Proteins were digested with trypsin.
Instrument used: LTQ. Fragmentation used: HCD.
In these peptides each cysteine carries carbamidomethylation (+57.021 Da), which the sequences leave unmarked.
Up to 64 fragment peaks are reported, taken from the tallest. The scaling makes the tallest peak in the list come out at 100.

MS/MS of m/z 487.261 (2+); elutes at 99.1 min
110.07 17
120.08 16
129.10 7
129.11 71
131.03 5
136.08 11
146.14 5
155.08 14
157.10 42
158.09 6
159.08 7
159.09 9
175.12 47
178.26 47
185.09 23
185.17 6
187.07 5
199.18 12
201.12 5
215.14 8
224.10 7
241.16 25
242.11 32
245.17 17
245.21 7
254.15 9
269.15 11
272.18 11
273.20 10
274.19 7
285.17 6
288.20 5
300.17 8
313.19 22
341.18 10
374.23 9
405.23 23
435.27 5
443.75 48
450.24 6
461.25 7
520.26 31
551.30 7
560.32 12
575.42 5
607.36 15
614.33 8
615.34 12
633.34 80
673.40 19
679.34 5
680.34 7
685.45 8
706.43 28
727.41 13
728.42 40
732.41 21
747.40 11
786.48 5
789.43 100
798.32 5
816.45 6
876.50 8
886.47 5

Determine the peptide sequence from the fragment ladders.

With m/z 487.261 and charge 2+, the precursor has a neutral mass of 972.507 Da.

Stepping through the y ions from the C-terminus, beginning from water plus a proton (19.018):
y1 175.12: +156.10 = R
y2 274.19: +99.07 = V
y3 405.23: +131.04 = M
y4 520.26: +115.03 = D
y5 633.34: +113.08 = L/I
y6 732.41: +99.07 = V
y7 789.43: +57.02 = G
y8 886.47: +97.04 = P
How far from the last y ion to MH+? 87.04 = S

b ions read from the N-terminal end; the starting point is a proton (1.007):
b2 185.09: +184.08 = a gap (could be P + S, in either order)
b3 242.11: +57.02 = G
b4 341.18: +99.07 = V

The peptide SPGVLDMVR is the match, with a theoretical mass of 972.506 Da. The steps do not tell L from I, so the letters chosen there are not shown by the ladders.

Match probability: 99%
Identified fragments: 175.12 = y1 | 274.19 = y2 | 405.23 = y3 | 520.26 = y4 | 633.34 = y5 | 732.41 = y6 | 789.43 = y7 | 886.47 = y8 | 443.75 = y8++ | 185.09 = b2 | 242.11 = b3 | 341.18 = b4 | 158.09 = y1-NH3 | 615.34 = y5-H2O | 224.10 = b3-H2O | 157.10 = a2 | 313.19 = a4 | 155.08 = internal PG | 254.15 = internal PGV